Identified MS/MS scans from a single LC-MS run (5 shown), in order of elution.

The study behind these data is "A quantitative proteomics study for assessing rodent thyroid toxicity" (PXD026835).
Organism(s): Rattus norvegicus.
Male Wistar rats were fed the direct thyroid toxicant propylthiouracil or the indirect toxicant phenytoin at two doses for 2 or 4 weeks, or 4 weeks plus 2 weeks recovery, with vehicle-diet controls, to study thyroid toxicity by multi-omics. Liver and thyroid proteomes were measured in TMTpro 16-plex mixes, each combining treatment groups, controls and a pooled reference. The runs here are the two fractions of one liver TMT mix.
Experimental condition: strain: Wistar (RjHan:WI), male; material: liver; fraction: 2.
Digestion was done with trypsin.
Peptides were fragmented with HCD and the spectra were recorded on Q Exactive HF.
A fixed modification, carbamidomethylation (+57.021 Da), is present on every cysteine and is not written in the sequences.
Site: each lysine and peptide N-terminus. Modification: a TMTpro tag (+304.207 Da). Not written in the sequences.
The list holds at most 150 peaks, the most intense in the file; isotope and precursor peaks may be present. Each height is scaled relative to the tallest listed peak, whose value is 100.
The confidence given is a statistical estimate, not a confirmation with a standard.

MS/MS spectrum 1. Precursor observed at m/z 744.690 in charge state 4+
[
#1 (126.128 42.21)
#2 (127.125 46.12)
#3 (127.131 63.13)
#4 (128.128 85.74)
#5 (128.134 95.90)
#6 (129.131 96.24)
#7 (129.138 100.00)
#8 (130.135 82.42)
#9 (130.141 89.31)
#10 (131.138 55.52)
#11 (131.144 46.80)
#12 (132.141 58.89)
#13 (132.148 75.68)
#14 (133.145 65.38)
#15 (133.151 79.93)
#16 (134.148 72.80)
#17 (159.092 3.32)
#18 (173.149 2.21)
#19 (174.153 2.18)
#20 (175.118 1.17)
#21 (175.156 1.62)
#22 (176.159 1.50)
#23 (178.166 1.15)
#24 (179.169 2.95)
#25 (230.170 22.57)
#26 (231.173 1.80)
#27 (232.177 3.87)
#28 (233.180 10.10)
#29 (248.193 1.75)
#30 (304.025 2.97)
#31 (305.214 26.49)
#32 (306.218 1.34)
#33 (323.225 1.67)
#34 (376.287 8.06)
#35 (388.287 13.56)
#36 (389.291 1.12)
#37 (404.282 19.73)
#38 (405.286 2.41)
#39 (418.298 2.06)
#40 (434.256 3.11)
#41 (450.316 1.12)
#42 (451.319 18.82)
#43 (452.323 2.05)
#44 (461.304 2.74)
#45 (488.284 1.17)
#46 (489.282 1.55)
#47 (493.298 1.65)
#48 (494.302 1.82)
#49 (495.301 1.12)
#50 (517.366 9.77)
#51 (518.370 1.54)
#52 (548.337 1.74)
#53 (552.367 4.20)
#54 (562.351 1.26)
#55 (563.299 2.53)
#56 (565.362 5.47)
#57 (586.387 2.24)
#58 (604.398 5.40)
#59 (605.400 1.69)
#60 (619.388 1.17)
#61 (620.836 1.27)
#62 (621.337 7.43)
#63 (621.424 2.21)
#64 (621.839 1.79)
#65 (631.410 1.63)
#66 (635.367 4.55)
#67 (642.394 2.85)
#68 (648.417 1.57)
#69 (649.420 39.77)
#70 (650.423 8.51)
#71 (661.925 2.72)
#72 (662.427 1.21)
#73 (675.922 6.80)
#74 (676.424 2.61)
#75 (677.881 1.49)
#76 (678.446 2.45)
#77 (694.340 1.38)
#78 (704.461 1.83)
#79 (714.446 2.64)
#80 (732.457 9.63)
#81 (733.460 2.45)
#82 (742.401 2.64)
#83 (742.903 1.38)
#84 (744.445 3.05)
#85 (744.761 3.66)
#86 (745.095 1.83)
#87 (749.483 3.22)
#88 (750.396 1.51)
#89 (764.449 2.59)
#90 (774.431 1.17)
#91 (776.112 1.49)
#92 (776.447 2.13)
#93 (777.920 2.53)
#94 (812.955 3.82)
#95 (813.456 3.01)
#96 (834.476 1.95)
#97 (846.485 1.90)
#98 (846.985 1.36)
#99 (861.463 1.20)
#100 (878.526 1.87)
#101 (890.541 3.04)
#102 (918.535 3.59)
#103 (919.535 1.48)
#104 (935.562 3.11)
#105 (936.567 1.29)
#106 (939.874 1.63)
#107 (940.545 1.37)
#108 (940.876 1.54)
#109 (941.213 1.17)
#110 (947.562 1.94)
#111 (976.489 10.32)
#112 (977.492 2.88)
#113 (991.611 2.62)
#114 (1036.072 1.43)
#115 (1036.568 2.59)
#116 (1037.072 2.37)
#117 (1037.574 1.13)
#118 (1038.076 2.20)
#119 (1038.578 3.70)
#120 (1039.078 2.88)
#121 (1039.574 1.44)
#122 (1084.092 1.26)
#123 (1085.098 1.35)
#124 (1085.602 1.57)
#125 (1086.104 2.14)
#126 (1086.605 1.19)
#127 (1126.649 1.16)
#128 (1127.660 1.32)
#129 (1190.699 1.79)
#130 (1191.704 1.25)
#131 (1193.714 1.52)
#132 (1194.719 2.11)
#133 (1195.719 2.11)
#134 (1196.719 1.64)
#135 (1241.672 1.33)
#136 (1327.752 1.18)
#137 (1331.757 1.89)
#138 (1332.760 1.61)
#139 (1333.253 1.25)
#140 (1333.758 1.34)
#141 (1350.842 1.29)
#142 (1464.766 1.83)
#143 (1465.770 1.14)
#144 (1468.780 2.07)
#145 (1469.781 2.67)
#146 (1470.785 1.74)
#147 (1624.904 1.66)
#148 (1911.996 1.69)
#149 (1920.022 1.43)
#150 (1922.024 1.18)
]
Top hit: VLSQWKPEDSKDPTK picked at isotope +1
How sure: 99%
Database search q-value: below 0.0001 | Protein: Kynurenine/alpha-aminoadipate aminotransferase, mitochondrial (Aadat, Q64602) | Protein positions: 174-188
Annotated peaks:
y1+: 451.319
y2+: 552.367
y3+: 649.420
y4+: 764.449
y6++: 642.394
y9+: 1624.904
y9++: 812.955
b1+: 404.282
b2+: 517.366
b3+: 604.398
b4+: 732.457
b5+: 918.535
b6+: 1350.842
b6++: 675.922
b9++: 846.485
b12+++: 776.112
y3-H2O+: 631.410
b3-H2O+: 586.387
b4-H2O+: 714.446
a1+: 376.287
a4+: 704.461
a5+: 890.541
internal-KD: 548.337
internal-WK: 619.388
internal-DSK: 635.367
internal-DSKD: 750.396
internal-KPED: 774.431
internal-SQWK: 834.476
internal-PEDSK: 861.463
internal-PEDSKD: 976.489
imm(W): 159.092
tag ion: 305.214
reporter: 126.128
reporter: 127.125
reporter: 127.131
reporter: 128.128
reporter: 128.134
reporter: 129.131
reporter: 129.138
reporter: 130.135
reporter: 130.141
reporter: 131.138
reporter: 131.144
reporter: 132.141
reporter: 132.148
reporter: 133.145
reporter: 133.151
reporter: 134.148
tag ion isotope: 306.218
b1+ isotope: 405.286
y1+ isotope: 452.323
b2+ isotope: 518.370
b3+ isotope: 605.400
y3+ isotope: 650.423
b6++ isotope: 676.424
b4+ isotope: 733.460
b12+++ isotope: 776.447
y9++ isotope: 813.456
b9++ isotope: 846.985
b5+ isotope: 919.535
internal-PEDSKD isotope: 977.492

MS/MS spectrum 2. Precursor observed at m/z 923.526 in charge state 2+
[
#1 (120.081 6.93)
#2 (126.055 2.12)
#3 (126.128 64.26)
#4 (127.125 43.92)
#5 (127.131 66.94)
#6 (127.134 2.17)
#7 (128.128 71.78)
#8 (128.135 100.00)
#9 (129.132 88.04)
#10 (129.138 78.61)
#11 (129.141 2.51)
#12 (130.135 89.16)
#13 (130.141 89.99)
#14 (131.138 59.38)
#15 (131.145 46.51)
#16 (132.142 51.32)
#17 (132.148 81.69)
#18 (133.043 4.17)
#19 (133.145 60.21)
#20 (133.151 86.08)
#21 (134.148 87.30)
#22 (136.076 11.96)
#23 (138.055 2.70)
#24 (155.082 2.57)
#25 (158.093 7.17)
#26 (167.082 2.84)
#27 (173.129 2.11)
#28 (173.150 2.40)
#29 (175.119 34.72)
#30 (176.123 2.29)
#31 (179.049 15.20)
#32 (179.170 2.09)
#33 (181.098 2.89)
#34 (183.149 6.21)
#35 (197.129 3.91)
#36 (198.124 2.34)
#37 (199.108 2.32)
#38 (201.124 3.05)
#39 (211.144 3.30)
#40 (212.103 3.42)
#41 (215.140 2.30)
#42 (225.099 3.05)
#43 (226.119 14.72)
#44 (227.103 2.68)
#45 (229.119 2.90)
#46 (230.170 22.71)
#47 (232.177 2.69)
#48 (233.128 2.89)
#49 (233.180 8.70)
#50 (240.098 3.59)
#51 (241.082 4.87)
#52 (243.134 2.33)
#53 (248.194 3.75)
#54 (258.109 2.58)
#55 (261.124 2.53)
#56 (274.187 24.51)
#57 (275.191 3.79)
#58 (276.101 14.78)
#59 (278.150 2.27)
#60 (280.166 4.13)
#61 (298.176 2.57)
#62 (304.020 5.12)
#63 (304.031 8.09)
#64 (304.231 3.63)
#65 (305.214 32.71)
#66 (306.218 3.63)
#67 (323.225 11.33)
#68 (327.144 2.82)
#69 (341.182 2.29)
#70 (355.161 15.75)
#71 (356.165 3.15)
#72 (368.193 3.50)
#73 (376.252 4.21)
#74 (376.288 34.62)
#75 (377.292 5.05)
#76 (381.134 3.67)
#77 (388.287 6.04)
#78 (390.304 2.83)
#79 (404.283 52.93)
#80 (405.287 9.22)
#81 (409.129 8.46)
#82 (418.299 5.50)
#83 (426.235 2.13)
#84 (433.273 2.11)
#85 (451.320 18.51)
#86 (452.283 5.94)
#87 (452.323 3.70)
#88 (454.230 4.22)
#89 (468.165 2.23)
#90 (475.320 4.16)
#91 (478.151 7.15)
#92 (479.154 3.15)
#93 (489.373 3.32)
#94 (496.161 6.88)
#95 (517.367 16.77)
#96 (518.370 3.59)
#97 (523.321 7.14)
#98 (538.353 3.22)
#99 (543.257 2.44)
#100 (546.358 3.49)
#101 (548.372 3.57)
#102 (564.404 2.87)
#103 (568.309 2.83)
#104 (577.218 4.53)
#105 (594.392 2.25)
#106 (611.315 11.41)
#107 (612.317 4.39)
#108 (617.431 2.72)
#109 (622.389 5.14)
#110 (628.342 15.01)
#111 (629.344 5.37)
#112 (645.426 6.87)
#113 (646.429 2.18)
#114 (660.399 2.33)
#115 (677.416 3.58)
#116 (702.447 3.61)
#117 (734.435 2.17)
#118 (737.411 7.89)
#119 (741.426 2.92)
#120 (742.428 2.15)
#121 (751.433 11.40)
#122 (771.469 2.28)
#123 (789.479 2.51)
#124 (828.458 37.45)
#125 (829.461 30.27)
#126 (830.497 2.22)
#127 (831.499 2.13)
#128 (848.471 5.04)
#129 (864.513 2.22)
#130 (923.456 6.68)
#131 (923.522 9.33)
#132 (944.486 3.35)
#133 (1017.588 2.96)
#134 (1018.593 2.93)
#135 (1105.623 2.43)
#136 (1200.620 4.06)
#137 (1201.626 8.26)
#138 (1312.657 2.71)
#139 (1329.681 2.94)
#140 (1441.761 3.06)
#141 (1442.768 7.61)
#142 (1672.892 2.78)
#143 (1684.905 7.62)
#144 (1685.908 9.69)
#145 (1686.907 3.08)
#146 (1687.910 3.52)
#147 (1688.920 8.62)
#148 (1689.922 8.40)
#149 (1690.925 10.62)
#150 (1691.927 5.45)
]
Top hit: VIQGSLDSLPQEVR picked at isotope +1
How sure: 99%
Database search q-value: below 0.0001 | Protein: Phosphoenolpyruvate carboxykinase, cytosolic [GTP] (Pck1, P07379) | Protein positions: 15-28
Annotated peaks:
y1+: 175.119
y2+: 274.187
y5+: 628.342
y6+: 741.426
y7+: 828.458
y11+: 1200.620
y13+: 1441.761
b1+: 404.283
b2+: 517.367
b3+: 645.426
b4+: 702.447
b5+: 789.479
b7+: 1017.588
y1-NH3+: 158.093
y5-NH3+: 611.315
b5-H2O+: 771.469
a1+: 376.288
a2+: 489.373
a3+: 617.431
internal-SLP-H2O: 280.166
internal-SLP: 298.176
internal-PQE: 355.161
internal-SLPQ: 426.235
internal-PQEV: 454.230
tag ion: 305.214
reporter: 126.128
reporter: 127.125
reporter: 127.131
reporter: 127.134
reporter: 128.128
reporter: 128.135
reporter: 129.132
reporter: 129.138
reporter: 129.141
reporter: 130.135
reporter: 130.141
reporter: 131.138
reporter: 131.145
reporter: 132.142
reporter: 132.148
reporter: 133.145
reporter: 133.151
reporter: 134.148
y1+ isotope: 176.123
y2+ isotope: 275.191
tag ion isotope: 306.218
internal-PQE isotope: 356.165
a1+ isotope: 377.292
b1+ isotope: 405.287
b2+ isotope: 518.370
y5-NH3+ isotope: 612.317
y5+ isotope: 629.344
b3+ isotope: 646.429
y6+ isotope: 742.428
y7+ isotope: 829.461
b7+ isotope: 1018.593
y11+ isotope: 1201.626
y13+ isotope: 1442.768

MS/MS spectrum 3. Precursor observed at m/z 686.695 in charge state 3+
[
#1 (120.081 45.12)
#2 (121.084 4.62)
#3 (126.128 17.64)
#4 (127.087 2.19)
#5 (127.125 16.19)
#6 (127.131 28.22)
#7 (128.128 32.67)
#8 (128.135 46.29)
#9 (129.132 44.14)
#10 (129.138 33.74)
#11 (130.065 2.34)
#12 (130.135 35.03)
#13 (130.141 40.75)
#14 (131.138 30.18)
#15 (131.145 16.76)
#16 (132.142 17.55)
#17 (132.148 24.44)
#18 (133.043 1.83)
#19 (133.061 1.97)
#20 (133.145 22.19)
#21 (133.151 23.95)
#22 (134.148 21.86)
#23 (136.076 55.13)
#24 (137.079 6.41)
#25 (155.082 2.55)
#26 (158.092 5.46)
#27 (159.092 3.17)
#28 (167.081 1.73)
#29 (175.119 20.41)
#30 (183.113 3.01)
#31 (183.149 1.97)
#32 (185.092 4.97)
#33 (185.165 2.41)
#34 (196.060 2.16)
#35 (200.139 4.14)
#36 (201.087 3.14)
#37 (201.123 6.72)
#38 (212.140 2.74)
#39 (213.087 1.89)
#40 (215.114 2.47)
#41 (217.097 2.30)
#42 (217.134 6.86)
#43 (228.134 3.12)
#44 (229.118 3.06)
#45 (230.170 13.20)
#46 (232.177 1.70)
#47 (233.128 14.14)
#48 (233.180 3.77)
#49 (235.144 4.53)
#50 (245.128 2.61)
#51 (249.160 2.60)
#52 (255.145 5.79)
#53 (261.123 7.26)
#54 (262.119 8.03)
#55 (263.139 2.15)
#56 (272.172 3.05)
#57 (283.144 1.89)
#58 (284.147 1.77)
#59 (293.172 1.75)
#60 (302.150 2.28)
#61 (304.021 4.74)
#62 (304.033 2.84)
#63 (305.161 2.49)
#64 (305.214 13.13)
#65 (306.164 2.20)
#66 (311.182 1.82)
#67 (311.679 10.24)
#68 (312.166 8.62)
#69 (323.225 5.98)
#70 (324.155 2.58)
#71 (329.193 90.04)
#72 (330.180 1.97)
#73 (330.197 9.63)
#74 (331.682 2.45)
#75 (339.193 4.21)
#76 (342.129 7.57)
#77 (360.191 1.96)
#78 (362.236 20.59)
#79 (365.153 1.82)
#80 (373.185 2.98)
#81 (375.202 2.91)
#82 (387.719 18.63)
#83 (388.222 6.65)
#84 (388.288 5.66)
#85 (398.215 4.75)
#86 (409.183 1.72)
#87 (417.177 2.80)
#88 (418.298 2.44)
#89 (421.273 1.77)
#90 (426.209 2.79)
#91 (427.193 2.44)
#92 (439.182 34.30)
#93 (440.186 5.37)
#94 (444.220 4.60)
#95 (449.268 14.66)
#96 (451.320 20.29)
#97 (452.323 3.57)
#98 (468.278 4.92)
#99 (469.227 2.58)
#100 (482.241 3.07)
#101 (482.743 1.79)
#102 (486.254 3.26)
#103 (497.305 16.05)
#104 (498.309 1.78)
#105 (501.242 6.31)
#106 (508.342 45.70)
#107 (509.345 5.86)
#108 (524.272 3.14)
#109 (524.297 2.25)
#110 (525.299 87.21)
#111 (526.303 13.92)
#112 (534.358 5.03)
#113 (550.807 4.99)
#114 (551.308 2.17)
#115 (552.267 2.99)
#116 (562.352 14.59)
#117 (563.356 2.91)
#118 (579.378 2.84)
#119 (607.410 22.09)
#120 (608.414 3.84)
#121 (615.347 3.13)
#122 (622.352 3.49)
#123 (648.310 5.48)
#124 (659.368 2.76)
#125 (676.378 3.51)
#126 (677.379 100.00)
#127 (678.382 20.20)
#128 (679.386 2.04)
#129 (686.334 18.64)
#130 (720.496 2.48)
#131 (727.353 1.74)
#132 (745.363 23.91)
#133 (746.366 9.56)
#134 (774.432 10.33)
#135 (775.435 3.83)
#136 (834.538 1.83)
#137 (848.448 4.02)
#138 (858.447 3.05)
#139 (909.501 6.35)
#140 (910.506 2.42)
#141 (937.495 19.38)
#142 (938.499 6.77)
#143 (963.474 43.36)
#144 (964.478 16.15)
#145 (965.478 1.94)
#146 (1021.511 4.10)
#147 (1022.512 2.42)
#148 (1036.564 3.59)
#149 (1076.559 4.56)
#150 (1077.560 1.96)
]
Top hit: GSIDPYVYLPFGN(deam)GPR picked at isotope +1
How sure: 90%
Annotated peaks:
y1+: 175.119
y2+: 272.172
y3+: 329.193
y4+: 444.220
y5+: 501.242
y6+: 648.310
y7+: 745.363
y7++: 373.185
y8+: 858.447
y9+: 1021.511
b1+: 362.236
b2+: 449.268
b3+: 562.352
b4+: 677.379
b5+: 774.432
b6+: 937.495
b7+: 1036.564
y1-NH3+: 158.092
y2-NH3+: 255.145
y3-H2O+: 311.182
y3-NH3+: 312.166
y4-H2O+: 426.209
y4-NH3+: 427.193
b4-H2O+: 659.368
a2+: 421.273
a3+: 534.358
a6+: 909.501
internal-GP-CO: 127.087
internal-GP: 155.082
internal-SI-H2O: 183.113
internal-DP-CO: 185.092
internal-SI: 201.123
internal-DP: 213.087
internal-PF-CO: 217.134
internal-ID: 229.118
internal-PY-CO: 233.128
internal-YV-CO: 235.144
internal-PF: 245.128
internal-PY: 261.123
internal-YV: 263.139
internal-PFG: 302.150
internal-PYV: 360.191
internal-PFGN(deam): 417.177
imm(F): 120.081
imm(Y): 136.076
tag ion: 305.214
reporter: 126.128
reporter: 127.125
reporter: 127.131
reporter: 128.128
reporter: 128.135
reporter: 129.132
reporter: 129.138
reporter: 130.135
reporter: 130.141
reporter: 131.138
reporter: 131.145
reporter: 132.142
reporter: 132.148
reporter: 133.145
reporter: 133.151
reporter: 134.148
imm(F) isotope: 121.084
imm(Y) isotope: 137.079
y3+ isotope: 330.197
b3+ isotope: 563.356
b4+ isotope: 678.382
b4+ 2nd isotope: 679.386
y7+ isotope: 746.366
b5+ isotope: 775.435
a6+ isotope: 910.506
b6+ isotope: 938.499
y9+ isotope: 1022.512

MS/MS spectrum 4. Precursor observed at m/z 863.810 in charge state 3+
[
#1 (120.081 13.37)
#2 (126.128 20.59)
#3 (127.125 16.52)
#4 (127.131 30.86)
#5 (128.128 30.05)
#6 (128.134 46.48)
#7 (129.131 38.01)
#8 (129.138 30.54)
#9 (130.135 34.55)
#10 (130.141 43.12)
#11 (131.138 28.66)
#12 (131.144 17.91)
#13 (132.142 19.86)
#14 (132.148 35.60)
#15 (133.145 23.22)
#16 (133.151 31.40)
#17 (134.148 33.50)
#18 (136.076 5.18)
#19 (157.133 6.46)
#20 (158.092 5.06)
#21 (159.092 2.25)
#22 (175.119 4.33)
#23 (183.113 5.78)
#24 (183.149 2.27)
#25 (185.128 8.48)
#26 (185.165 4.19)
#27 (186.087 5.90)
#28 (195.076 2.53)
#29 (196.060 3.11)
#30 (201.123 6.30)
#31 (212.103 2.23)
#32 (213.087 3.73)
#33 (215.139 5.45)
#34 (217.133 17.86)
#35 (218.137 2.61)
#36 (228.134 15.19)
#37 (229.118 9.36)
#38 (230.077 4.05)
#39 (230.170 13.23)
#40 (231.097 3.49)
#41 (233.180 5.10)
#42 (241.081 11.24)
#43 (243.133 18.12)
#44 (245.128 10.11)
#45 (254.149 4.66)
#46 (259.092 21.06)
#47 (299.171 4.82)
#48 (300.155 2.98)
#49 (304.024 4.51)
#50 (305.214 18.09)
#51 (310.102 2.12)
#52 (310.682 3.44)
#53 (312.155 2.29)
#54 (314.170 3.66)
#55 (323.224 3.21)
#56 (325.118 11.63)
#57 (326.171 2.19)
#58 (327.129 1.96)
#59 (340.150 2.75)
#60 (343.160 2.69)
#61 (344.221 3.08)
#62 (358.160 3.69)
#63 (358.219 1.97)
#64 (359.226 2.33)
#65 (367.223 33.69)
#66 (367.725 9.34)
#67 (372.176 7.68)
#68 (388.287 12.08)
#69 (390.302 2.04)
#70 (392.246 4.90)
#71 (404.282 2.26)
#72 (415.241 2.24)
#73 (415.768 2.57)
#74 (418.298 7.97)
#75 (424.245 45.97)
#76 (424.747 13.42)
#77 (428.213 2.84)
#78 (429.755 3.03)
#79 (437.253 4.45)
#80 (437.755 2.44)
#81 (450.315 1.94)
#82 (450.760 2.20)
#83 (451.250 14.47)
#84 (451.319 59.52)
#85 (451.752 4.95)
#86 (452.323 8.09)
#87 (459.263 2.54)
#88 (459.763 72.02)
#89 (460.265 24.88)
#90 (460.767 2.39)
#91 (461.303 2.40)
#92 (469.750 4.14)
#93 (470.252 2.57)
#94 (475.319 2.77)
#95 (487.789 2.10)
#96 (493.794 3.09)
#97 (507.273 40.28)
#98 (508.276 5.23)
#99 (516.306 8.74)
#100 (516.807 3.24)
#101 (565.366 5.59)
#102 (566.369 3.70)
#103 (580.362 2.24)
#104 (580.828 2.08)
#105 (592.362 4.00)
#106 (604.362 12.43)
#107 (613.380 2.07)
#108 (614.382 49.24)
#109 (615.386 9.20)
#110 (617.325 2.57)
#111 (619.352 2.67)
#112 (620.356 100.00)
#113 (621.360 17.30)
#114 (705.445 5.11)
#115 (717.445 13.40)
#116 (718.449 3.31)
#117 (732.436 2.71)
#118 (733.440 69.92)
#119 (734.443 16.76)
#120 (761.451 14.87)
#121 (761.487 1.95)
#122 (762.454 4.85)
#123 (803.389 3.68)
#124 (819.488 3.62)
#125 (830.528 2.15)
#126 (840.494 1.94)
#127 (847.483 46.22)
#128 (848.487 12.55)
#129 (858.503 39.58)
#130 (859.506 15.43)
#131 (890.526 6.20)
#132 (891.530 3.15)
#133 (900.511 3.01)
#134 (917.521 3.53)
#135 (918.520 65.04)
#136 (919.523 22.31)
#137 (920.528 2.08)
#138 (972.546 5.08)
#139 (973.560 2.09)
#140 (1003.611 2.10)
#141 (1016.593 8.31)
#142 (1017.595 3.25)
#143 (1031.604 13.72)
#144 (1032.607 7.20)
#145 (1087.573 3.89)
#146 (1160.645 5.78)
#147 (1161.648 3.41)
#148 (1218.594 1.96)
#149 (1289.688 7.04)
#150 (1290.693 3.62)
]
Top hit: SDLLNALEEVIDNPFYK picked at isotope +1
How sure: 99%
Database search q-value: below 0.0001 | Protein: UDP-glucuronosyltransferase 2B15 (Ugt2b15, P36511) | Protein positions: 424-440
Annotated peaks:
y1+: 451.319
y2+: 614.382
y3+: 761.451
y4+: 858.503
y4++: 429.755
y5+: 972.546
y6+: 1087.573
b1+: 392.246
b2+: 507.273
b3+: 620.356
b4+: 733.440
b5+: 847.483
b6+: 918.520
b7+: 1031.604
b8+: 1160.645
b9+: 1289.688
y4-H2O+: 840.494
b6-H2O+: 900.511
a3+: 592.362
a4+: 705.445
a5+: 819.488
a6+: 890.526
a7+: 1003.611
internal-AL-CO: 157.133
internal-NA-CO: 158.092
internal-AL: 185.128
internal-NA: 186.087
internal-DL-CO: 201.123
internal-NP: 212.103
internal-LE-CO: 215.139
internal-PF-CO: 217.133
internal-LN: 228.134
internal-DL: 229.118
internal-DN: 230.077
internal-EE-CO: 231.097
internal-EE-H2O: 241.081
internal-LE: 243.133
internal-PF: 245.128
internal-EE: 259.092
internal-LNA: 299.171
internal-ALE: 314.170
internal-DNP: 327.129
internal-EEV-H2O: 340.150
internal-IDN: 343.160
internal-EEV: 358.160
internal-LEE: 372.176
internal-NALE: 428.213
imm(F): 120.081
imm(Y): 136.076
tag ion: 305.214
reporter: 126.128
reporter: 127.125
reporter: 127.131
reporter: 128.128
reporter: 128.134
reporter: 129.131
reporter: 129.138
reporter: 130.135
reporter: 130.141
reporter: 131.138
reporter: 131.144
reporter: 132.142
reporter: 132.148
reporter: 133.145
reporter: 133.151
reporter: 134.148
internal-PF-CO isotope: 218.137
y1+ isotope: 452.323
b2+ isotope: 508.276
y2+ isotope: 615.386
b3+ isotope: 621.360
b4+ isotope: 734.443
y3+ isotope: 762.454
b5+ isotope: 848.487
y4+ isotope: 859.506
a6+ isotope: 891.530
b6+ isotope: 919.523
b6+ 2nd isotope: 920.528
b7+ isotope: 1032.607
b8+ isotope: 1161.648
b9+ isotope: 1290.693

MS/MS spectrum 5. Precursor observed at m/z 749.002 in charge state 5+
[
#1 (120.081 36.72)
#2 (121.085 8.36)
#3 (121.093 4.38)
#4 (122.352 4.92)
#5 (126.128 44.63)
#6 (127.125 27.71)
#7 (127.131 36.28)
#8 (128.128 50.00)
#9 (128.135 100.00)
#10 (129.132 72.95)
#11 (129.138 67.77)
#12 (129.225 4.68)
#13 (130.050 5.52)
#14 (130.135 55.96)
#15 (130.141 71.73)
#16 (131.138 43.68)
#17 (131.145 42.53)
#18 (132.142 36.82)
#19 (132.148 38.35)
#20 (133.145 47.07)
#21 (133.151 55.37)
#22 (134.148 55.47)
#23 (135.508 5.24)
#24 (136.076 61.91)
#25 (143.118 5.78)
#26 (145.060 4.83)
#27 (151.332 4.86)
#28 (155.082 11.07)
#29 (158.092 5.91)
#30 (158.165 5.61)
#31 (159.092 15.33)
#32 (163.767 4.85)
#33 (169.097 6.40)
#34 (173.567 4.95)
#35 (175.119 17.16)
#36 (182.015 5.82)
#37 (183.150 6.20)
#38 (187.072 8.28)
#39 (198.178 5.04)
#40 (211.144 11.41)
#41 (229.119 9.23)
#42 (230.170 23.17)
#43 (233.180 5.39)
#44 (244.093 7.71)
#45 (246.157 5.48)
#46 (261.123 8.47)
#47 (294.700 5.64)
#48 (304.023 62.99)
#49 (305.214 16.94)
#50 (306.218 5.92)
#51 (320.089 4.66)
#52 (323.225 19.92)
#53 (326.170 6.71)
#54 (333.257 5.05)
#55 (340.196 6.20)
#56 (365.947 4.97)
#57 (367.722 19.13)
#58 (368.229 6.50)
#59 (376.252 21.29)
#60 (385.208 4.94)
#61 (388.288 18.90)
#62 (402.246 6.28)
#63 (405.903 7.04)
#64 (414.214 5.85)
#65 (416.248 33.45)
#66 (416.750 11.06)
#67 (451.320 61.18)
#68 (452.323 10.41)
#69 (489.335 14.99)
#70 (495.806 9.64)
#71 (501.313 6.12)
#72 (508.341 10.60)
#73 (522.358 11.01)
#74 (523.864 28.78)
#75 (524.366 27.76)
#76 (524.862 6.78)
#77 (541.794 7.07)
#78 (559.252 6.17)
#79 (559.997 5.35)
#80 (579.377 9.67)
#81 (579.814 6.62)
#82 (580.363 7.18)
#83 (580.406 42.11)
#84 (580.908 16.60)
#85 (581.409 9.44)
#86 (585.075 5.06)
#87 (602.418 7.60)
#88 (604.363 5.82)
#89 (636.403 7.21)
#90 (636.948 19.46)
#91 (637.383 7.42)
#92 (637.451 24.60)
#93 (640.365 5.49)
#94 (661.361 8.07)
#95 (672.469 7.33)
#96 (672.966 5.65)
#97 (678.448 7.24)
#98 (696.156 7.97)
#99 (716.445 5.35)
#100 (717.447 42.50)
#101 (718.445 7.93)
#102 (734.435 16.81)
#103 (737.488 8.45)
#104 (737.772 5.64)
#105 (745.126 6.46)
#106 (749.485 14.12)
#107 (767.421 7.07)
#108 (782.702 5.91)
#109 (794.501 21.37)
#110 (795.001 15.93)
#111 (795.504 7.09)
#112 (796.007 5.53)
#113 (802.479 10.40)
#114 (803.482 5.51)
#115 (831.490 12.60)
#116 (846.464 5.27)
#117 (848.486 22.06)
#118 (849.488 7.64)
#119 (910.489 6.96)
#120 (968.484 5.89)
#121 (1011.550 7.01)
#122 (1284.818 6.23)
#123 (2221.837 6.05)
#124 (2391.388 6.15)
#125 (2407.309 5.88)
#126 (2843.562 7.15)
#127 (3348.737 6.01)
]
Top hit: ALIDMYAEGVADLDEIVLHYPYIPPGEK picked at isotope +1
How sure: 90%
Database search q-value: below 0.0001 | Protein: Glutathione S-transferase alpha-3 (Gsta3, P04904) | Protein positions: 90-117
Annotated peaks:
y1+: 451.320
y2+: 580.363
y3+: 637.383
y4+: 734.435
y4++: 367.722
y5+: 831.490
y5++: 416.248
y22+++: 910.489
b1+: 376.252
b2+: 489.335
b3+: 602.418
b4+: 717.447
b5+: 848.486
b6+: 1011.550
internal-LHY: 414.214
imm(Y): 136.076
tag ion: 305.214
reporter: 126.128
reporter: 127.125
reporter: 127.131
reporter: 128.128
reporter: 128.135
reporter: 129.132
reporter: 129.138
reporter: 130.135
reporter: 130.141
reporter: 131.138
reporter: 131.145
reporter: 132.142
reporter: 132.148
reporter: 133.145
reporter: 133.151
reporter: 134.148
tag ion isotope: 306.218
y5++ isotope: 416.750
y1+ isotope: 452.323
b4+ isotope: 718.445
b5+ isotope: 849.488